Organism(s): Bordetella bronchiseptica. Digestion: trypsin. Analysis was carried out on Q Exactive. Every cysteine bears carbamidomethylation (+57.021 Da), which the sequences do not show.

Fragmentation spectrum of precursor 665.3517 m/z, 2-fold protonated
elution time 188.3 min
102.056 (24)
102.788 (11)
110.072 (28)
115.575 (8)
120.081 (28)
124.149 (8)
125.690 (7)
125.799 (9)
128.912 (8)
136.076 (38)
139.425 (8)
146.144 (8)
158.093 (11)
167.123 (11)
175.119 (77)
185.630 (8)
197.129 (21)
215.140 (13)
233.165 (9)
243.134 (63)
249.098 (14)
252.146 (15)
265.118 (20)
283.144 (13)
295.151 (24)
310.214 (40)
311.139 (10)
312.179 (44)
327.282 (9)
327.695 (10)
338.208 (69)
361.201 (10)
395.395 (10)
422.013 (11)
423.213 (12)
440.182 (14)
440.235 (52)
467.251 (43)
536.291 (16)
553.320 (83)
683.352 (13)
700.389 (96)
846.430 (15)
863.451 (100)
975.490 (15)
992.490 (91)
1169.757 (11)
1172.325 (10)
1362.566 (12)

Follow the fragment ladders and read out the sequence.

The precursor, m/z 665.3517 with charge state 2+, has neutral mass 1328.689 Da.

y series, C-terminal end first, starting from the mass of water plus a proton (19.018):
y1 175.119: +156.101 = R
y2 312.179: +137.060 = H
y3 440.235: +128.056 = Q
y4 553.320: +113.085 = L/I
y5 700.389: +147.069 = F
y6 863.451: +163.062 = Y
y7 992.490: +129.039 = E
Gap from the last y ion to MH+: 337.21 = an unresolved gap

b-ion series, N-terminus onward, starting at 1.007 (a proton):
b(n) 338.208: +337.201 = an unresolved gap
b(n) 467.251: +129.043 = E

Sequence with mass gaps: [337.201]EYFLQHR. Mass does not tell L from I, so L stands for either.

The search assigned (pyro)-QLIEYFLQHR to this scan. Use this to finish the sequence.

337.201 Da is (pyro)-QLI, whose residues add up to 337.200.
Whole peptide: calculated 1328.688 Da, measured 1328.689.

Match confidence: 0.99
What each peak is: {"102.056": "Imm-E", "110.072": "Imm-H", "120.081": "Imm-F", "136.076": "Imm-Y", "158.093": "y1-NH3", "175.119": "y1", "197.129": "a2", "215.140": "int IE-CO", "243.134": "int IE", "283.144": "int YF-CO", "295.151": "y2-NH3", "310.214": "a3", "311.139": "int YF", "312.179": "y2", "338.208": "b3", "423.213": "y3-NH3", "440.182": "int EYF", "440.235": "y3", "467.251": "b4", "536.291": "y4-NH3", "553.320": "y4", "700.389": "y5", "846.430": "y6-NH3", "863.451": "y6", "992.490": "y7"}